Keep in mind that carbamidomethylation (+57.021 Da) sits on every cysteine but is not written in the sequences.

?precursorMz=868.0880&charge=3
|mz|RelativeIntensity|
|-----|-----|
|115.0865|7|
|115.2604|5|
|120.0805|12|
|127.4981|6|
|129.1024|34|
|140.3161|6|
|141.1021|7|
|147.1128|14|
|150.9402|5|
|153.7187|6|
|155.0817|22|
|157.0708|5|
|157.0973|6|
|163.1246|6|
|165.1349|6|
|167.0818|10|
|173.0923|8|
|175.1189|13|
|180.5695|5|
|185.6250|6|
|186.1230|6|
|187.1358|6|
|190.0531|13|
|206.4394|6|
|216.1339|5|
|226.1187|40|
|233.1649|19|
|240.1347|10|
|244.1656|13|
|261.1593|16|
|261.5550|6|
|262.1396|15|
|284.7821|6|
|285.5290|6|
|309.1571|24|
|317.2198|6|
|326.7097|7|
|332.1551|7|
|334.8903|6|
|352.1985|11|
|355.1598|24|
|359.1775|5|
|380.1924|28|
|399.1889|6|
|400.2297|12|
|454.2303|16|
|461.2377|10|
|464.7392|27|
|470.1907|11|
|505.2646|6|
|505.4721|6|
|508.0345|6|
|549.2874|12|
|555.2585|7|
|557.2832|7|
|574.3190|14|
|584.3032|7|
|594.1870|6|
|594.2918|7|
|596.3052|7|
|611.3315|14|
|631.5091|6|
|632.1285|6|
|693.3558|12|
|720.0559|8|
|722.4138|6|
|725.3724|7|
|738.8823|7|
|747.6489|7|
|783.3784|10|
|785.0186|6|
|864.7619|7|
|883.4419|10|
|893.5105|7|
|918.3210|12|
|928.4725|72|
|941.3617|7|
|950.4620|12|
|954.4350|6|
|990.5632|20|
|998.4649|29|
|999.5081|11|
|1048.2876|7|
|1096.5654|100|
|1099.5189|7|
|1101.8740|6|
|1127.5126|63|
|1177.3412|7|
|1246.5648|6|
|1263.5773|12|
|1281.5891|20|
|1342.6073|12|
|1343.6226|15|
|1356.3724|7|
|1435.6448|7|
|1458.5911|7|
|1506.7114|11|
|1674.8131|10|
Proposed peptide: FLAAAHNSADEPGPGAPAPQELGAADK
Estimated confidence: 0.99
Mods: none
Chemical formula: C113H172N32O39
Monoisotopic mass: 2601.2459 Da
Precursor mass error: -1.4 ppm
Measured neutral mass: 2601.242 Da
Order not shown by the fragments: F1-L2, A3-H6, S8-A9, P12-G13, P14-G15, P19-Q20, G23-A25
Identified fragments: 147.11 y1 | 262.14 y2 | 461.24 y5 | 574.32 y6 | 928.47 y9 | 464.74 y9 2+ | 999.51 y10 | 1096.57 y11 | 584.30 y12 2+ | 261.16 b2 | 611.33 b6 | 725.37 b7 | 883.44 b9 | 998.46 b10 | 1127.51 b11 | 1281.59 b13 | 1435.64 b15 | 1506.71 b16 | 950.46 b20 2+ | 129.10 y1-H2O | 555.26 b11-H2O 2+ | 1263.58 b13-H2O | 233.16 a2 | 1099.52 a11 | 155.08 PG internal | 226.12 PQ internal | 240.13 APA internal | 309.16 PGPG internal | 355.16 PQE internal | 380.19 PGPGA internal | 596.31 PQELGA internal | 120.08 immonium F

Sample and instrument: Organism of origin: Homo sapiens. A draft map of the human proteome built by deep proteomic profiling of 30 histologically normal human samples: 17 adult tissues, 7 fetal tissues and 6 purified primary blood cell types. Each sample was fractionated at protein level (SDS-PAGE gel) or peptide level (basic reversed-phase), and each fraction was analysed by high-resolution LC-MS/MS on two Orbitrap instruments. Sample conditions: clinical group: histologically normal; time: adult; material: natural killer cells; extract: SDS-PAGE gel protein fractionation; method: gel fractionation, LTQ Orbitrap Elite; fraction: 12. Proteins were subjected to digestion with trypsin. Fragmented by HCD.